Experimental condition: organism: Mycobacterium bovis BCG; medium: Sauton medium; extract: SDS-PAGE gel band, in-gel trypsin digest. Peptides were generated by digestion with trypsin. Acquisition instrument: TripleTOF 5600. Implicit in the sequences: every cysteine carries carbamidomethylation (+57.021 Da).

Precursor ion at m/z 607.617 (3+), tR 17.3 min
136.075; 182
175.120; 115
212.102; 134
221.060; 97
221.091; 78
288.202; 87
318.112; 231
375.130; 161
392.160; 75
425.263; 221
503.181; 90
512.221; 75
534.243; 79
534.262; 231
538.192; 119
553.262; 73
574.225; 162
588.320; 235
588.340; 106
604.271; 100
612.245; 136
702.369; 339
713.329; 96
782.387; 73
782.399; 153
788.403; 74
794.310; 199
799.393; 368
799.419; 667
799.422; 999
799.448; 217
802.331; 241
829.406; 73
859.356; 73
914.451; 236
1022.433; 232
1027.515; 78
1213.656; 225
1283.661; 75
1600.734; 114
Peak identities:
175.120  y1 +R
288.202  y2 +L
425.263  y3 +H
588.320  y4 +Y
702.369  y5 +N
799.422  y6 +P
914.451  y7 +D
1027.515  y8 +L
1283.661  y11 +GQA
1600.734  y14 +PGM(+31.99)
534.262  y14³⁺
829.406  y15²⁺ +G
553.262  y15³⁺
221.091  b2 +YG
538.192  b5 +PGM(+31.99)
794.310  b8 +GQA
1022.433  b10 +LD
782.399  y6-NH3
212.102  internal-PN
221.060  internal-GM(+31.99)
318.112  internal-PGM(+31.99)
375.130  internal-GPGM(+31.99)
512.221  internal-PNYH
574.225  internal-PGM(+31.99)GQA
136.075  immonium Y
Call: YGPGM(+31.99)GQALDPNYHLR - 0.85
PTMs: dioxidation on M5
Molecular formula: C79H117N23O25S
Matched intensity: 64%
Cleavages seen: 11 of 15
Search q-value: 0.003
Residues the ladder does not order: P3-M5, G6-A8